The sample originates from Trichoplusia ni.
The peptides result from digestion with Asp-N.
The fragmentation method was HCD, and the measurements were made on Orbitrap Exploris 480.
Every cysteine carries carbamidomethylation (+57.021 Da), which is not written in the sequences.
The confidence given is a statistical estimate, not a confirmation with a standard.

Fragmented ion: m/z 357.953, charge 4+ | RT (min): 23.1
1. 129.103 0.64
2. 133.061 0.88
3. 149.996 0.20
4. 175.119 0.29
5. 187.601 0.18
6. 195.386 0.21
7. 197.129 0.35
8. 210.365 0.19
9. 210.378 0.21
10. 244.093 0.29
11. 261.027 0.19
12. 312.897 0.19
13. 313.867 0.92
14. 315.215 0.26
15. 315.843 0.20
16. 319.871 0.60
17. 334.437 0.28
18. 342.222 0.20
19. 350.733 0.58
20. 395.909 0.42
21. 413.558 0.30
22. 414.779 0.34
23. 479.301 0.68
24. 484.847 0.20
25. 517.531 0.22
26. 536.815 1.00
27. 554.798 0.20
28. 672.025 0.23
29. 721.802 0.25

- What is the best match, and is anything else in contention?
  DQIDEKAKAVRR, probability 0.99

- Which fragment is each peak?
  536.815,y9++
479.301,y8++
319.871,y8+++
350.733,y6++
395.909,y10+++
414.779,y7++
175.119,y1
244.093,b2
315.215,y5++
342.222,y6-NH3++

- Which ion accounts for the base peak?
  m/z 536.815 corresponds to y9++, i.e. the last 9 residues (DEKAKAVRR), charge 2+.

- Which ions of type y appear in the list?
  y1, y5, y6, y7, y8, y9 and y10.